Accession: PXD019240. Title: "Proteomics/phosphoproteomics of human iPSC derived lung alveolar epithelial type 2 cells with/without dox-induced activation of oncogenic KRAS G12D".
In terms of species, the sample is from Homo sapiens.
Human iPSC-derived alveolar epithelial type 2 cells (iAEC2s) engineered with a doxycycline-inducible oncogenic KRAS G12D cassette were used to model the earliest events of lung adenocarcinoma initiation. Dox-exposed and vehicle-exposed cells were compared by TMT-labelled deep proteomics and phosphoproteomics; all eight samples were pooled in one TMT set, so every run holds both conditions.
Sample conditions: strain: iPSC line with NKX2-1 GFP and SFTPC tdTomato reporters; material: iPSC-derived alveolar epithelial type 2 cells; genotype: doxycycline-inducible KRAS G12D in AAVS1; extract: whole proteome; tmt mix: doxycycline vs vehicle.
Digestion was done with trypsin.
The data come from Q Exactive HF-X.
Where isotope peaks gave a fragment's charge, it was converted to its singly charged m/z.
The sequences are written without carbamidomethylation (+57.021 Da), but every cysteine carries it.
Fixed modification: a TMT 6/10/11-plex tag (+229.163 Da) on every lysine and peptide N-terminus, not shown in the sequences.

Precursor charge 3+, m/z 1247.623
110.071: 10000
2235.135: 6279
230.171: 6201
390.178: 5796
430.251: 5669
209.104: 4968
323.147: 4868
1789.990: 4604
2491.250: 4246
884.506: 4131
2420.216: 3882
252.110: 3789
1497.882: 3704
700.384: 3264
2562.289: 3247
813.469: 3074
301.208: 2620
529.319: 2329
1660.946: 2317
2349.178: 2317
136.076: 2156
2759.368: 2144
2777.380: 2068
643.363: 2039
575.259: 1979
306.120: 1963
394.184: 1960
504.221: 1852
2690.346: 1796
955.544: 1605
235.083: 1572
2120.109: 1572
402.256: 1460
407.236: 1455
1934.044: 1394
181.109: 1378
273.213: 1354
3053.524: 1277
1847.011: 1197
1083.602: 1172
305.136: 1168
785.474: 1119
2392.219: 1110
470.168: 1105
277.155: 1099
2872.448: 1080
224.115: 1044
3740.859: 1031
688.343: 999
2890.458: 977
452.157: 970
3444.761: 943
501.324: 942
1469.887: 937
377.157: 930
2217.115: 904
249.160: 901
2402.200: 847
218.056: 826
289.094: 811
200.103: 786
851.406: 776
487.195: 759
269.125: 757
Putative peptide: AEVNGLAAQGKYEGSGEDGGAAAQSLYIANHAY (high, 99%)
PTMs: only the fixed ones; Formula: C157[13C]8H252N42[15N]2O55; Monoisotopic mass: 3739.8484 Da; Cleavages seen: 27 of 32; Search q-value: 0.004; From protein: Fructose-bisphosphate aldolase C (ALDOC, P09972); Residues: 332-364; Species: Homo sapiens; Precursor neutral mass: 3739.847 Da
Identified fragments: {"y3": 390.178, "y4": 504.221, "y5": 575.259, "y6": 688.343, "y7": 851.406, "b1": 301.208, "b2": 430.251, "b3": 529.319, "b4": 643.363, "b5": 700.384, "b6": 813.469, "b7": 884.506, "b8": 955.544, "b9": 1083.602, "b11": 1497.882, "b12": 1660.946, "b13": 1789.990, "b14": 1847.011, "b15": 1934.044, "b17": 2120.109, "b18": 2235.135, "b20": 2349.178, "b21": 2420.216, "b22": 2491.250, "b23": 2562.289, "b24": 2690.346, "b25": 2777.380, "b26": 2890.458, "b27": 3053.524, "y4-NH3": 487.195, "b18-H2O": 2217.115, "b21-H2O": 2402.200, "b25-H2O": 2759.368, "b26-H2O": 2872.448, "a1": 273.213, "a2": 402.256, "a3": 501.324, "a6": 785.474, "a11": 1469.887, "a21": 2392.219, "parent": 3740.859, "HA-CO internal": 181.109, "AQ internal": 200.103, "HA internal": 209.104, "NH-CO internal": 224.115, "LY-CO internal": 249.160, "NH internal": 252.110, "LY internal": 277.155, "ANH internal": 323.147, "ANHA internal": 394.184, "H immonium": 110.071, "Y immonium": 136.076, "tag ion": 230.171}